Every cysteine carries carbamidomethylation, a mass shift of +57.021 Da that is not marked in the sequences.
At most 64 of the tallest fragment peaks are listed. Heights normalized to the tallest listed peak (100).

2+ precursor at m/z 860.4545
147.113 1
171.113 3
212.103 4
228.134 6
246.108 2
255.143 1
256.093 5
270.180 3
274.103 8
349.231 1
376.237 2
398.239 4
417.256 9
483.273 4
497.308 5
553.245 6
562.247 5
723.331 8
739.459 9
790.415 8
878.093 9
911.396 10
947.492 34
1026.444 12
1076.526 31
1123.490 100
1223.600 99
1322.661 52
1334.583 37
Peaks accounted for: 147.113 (y1 +K); 417.256 (y3 +NR); 947.492 (y9); 1076.526 (y10 +E); 1223.600 (y11 +F); 1322.661 (y12 +V); 171.113 (b2 +AV); 270.180 (b3 +V); 398.239 (b4 +Q); 497.308 (b5 +V); 228.134 (VQ internal); 246.108 (GTS internal)
Putative IDs:
#1 AVVQVFEGTSGIDNRK 99%
Mods: none
Theoretical neutral mass: 1718.8951 Da
Cleavages seen: 8 of 15
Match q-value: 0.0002
Protein match: Vacuolar proton pump subunit B (CHLRE_02g076350v5, A8IA45)
Protein positions: 78-93
Measured neutral mass: 1718.894 Da
Order not shown by the fragments: A1-V2, G8-D13, N14-R15
Another precursor seems to contribute: DGTLPNPDSTDNAEFK, charge 2, m/z 860.89; its peaks: 274.103 (b3); 723.331 (y6); 1123.490 (y10); 1334.583 (y12)

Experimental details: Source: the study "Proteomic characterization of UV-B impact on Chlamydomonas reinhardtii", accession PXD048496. The analysed material came from Chlamydomonas reinhardtii. Recorded for this sample: material: cells, membrane-enriched pellet; treatment: UV-B; time: 16 h; medium: High Salt Medium. The peptides come from proteins digested with trypsin. Mass spectrometer used: Q Exactive HF.